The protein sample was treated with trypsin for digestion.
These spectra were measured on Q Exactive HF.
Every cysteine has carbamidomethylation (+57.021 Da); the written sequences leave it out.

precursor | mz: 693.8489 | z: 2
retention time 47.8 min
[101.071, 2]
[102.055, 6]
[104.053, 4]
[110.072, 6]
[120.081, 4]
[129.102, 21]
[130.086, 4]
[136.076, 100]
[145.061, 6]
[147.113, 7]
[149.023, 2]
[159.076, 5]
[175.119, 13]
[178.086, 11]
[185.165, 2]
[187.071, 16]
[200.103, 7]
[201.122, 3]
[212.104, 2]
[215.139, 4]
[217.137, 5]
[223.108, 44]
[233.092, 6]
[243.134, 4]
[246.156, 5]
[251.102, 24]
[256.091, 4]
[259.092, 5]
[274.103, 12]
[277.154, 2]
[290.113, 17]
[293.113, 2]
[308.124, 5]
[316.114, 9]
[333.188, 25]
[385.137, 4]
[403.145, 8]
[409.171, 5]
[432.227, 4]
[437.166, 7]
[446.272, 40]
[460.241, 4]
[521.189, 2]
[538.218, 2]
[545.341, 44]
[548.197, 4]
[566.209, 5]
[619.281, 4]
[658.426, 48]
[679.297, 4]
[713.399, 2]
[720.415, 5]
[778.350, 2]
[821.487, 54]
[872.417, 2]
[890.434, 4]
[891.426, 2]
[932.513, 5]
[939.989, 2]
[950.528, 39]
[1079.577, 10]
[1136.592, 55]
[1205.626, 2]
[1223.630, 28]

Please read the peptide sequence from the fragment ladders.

The precursor, m/z 693.8489 with charge state 2+, has neutral mass 1385.683 Da.

y series | from C-terminus | start H2O + H+ (19.018):
y1 175.119: +156.101 = R
y2 246.156: +71.037 = A
y3 333.188: +87.032 = S
y4 446.272: +113.084 = L/I
y5 545.341: +99.069 = V
y6 658.426: +113.085 = L/I
y7 821.487: +163.061 = Y
y8 950.528: +129.041 = E
y9 1079.577: +129.049 = E
y10 1136.592: +57.015 = G
y11 1223.630: +87.038 = S
From the last y ion to the whole peptide (MH+): 163.06 = Y

b fragments, read from the N-terminus, starting with one proton (1.007):
b2 251.102: +250.095 = a gap that may be S + Y (this step gives no order)
b3 308.124: +57.022 = G
b4 437.166: +129.042 = E
b5 566.209: +129.043 = E

So the match is YSGEEYLVLSAR, and its mass works out to 1385.683 Da. Telling L from I takes more than these masses.

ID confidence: high, 99%
Explained peaks: 136.08: imm(Y) | 1136.59: y10 | 821.49: y7 | 658.43: y6 | 545.34: y5 | 223.11: a2 | 446.27: y4 | 950.53: y8 | 1223.63: y11 | 333.19: y3 | 251.10: b2 | 290.11: b3-H2O | 187.07: internal GE | 175.12: y1 | 274.10: internal SGE | 1079.58: y9 | 316.11: internal GEE | 403.15: internal SGEE | 437.17: b4 | 102.06: imm(E) | 233.09: b2-H2O | 145.06: internal SG | 308.12: b3 | 246.16: y2 | 409.17: a4 | 259.09: internal EE | 566.21: b5 | 159.08: internal SA | 932.51: y8-H2O | 256.09: internal SGE-H2O | 548.20: b5-H2O | 201.12: internal LS | 277.15: internal YL | 1205.63: y11-H2O | 293.11: internal EY | 538.22: a5